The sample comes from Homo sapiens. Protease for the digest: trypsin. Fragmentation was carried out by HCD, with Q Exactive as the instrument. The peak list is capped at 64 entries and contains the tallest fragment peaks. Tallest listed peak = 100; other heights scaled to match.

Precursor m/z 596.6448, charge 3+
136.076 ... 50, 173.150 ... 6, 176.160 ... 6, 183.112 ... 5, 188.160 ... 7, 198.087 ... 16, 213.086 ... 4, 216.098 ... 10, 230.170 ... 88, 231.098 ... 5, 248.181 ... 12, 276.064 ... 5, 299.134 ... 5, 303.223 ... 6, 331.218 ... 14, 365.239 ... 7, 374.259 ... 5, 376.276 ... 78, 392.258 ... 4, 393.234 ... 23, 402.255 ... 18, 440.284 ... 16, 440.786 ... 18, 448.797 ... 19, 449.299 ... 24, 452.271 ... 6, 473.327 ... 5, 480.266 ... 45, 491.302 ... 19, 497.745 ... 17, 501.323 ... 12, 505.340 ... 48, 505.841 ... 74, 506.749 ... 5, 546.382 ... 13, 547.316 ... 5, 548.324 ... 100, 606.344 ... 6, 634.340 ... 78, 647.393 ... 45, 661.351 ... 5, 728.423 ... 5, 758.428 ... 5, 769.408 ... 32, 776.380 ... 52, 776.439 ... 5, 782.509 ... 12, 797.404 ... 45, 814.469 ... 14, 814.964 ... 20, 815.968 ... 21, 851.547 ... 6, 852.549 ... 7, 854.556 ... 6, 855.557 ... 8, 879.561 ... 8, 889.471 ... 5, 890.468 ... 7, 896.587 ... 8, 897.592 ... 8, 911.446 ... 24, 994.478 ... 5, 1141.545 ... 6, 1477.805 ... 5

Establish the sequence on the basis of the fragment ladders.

Precursor record: m/z 596.6448 | charge 3+ | neutral mass 1786.913 Da.

y series, read from the C-terminus, beginning at water plus a proton (19.018):
y1 376.276: +357.258 = K(+229.16)
y2 491.302: +115.026 = D
y3 548.324: +57.022 = G
y4 647.393: +99.069 = V
y5 776.439: +129.046 = E
Remainder from the last y ion to MH+: 1011.48 = an open gap

From the N-terminus, the b series, with one proton (1.007) as its origin:
b1 393.234: +392.227 = Y with the terminal +229.16
b2 480.266: +87.032 = S
b4 634.340: +154.074 = a gap that may be G + P (this step gives no order)
b5 797.404: +163.064 = Y
b6 911.446: +114.042 = N
b8 1141.545: +230.099 = a gap that may be E + T, or M + V (this step gives no order)

b 911.446 plus y 776.439 differs from the neutral mass plus two protons by 101.04 = T

These steps get as far as (tmt)-YS<154.074>YNTEVGDK(tmt), leaving the gaps open.

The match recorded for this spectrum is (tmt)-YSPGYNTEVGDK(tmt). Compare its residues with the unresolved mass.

- PG: calculated 154.074, observed 154.074
Calculated mass 1786.914 Da; observed 1786.913 Da.

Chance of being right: 99%
Identified fragments:
mz,ion
136.08,imm. Y
198.09,internal-NT-H2O
213.09,internal-TE-H2O
216.10,internal-NT
230.17,whole tag
231.10,internal-TE
365.24,a1
376.28,y1
393.23,b1
452.27,a2
480.27,b2
491.30,y2
548.32,y3
606.34,a4
634.34,b4
647.39,y4
758.43,y5-H2O
769.41,a5
776.44,y5
797.40,b5
911.45,b6
994.48,b7-H2O
1141.55,b8
Probable co-eluting peptide: (tmt)-TAVC(cam)DIPPRGLK(tmt) (3+, m/z 595.69): b2 402.26, b3 501.32, y3 546.38, b4 661.35, b5 776.38, b6 889.47, y6 896.59